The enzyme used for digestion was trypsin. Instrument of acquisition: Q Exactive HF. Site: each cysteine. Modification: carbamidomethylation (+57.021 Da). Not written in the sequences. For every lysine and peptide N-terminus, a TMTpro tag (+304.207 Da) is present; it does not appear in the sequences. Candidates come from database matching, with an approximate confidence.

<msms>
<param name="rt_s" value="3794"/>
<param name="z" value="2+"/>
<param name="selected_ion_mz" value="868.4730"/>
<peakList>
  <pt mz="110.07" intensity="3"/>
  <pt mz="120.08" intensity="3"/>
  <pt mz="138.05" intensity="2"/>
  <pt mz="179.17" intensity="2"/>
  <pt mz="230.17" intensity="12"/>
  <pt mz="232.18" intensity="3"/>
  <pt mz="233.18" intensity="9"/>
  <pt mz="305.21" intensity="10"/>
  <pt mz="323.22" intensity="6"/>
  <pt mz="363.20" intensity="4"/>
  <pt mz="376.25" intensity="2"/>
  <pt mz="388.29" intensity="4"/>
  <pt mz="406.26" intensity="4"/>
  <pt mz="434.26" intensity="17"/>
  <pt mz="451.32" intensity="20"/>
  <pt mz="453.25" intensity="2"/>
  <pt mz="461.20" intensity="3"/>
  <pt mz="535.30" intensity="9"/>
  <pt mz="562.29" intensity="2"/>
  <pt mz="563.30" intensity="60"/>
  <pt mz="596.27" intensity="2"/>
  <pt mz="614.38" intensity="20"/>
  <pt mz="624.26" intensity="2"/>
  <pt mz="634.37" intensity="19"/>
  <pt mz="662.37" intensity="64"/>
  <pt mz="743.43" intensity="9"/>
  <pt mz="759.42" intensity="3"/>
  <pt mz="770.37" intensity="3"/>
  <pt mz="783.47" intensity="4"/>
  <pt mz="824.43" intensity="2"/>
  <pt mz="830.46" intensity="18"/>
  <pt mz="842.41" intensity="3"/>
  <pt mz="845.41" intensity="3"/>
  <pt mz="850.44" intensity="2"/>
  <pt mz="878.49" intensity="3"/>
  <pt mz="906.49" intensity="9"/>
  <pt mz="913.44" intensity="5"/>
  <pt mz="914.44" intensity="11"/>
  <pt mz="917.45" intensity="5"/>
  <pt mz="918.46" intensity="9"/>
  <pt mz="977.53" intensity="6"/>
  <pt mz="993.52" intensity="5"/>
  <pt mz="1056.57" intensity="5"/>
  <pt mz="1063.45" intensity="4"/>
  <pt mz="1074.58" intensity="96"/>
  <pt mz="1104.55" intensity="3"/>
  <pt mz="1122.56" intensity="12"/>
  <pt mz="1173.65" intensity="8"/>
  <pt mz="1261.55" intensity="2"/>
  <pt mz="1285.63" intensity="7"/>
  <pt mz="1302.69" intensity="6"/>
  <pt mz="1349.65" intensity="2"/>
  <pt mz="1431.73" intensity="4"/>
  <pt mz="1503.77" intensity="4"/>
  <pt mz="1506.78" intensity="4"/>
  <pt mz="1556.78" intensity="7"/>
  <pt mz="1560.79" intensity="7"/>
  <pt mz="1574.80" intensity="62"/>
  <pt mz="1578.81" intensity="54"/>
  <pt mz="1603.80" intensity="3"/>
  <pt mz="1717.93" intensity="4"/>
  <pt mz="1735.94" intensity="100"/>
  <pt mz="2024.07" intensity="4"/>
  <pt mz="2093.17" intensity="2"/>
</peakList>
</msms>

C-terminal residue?
The residue is lysine (K).

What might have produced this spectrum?
EEVPFSEYK - 0.99

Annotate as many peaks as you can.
[(451.32, "y1"), (614.38, "y2"), (743.43, "y3"), (830.46, "y4"), (977.53, "y5"), (1074.58, "y6"), (1173.65, "y7"), (1302.69, "y8"), (434.26, "b1"), (563.30, "b2"), (662.37, "b3"), (759.42, "b4"), (906.49, "b5"), (993.52, "b6"), (1122.56, "b7"), (1285.63, "b8"), (1056.57, "y6-H2O"), (1104.55, "b7-H2O"), (406.26, "a1"), (535.30, "a2"), (634.37, "a3"), (878.49, "a5"), (1735.94, "p"), (461.20, "internal-PFSE"), (624.26, "internal-PFSEY"), (120.08, "Imm-F"), (305.21, "cleaved tag")]

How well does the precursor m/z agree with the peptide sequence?
The calculated value is m/z 868.4736, and the resulting error is -0.6 ppm.

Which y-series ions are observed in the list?
y1, y2, y3, y4, y5, y6, y7 and y8.